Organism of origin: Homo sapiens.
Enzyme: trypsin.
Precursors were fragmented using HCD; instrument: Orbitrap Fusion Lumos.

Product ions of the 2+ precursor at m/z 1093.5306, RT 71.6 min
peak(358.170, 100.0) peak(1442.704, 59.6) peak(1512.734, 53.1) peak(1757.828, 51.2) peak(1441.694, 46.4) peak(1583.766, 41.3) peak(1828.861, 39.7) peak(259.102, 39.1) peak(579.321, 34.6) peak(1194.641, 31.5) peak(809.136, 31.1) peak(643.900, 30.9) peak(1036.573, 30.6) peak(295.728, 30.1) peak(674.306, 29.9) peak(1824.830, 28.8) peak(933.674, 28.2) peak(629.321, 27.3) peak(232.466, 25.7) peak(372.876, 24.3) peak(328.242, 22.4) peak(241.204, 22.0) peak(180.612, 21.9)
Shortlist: {"[+57.0215]-SNVASSAAC[+57.0215]SSASSLGLGLAYR": 0.30}
Peaks accounted for: b3 at 358.170, y14 M+1 at 1442.704, y15 at 1512.734, y18 at 1757.828, y14 at 1441.694, y16 at 1583.766, y19 at 1828.861, b2 at 259.102, y5 at 579.321, y12 at 1194.641, y10 at 1036.573, b7 at 674.306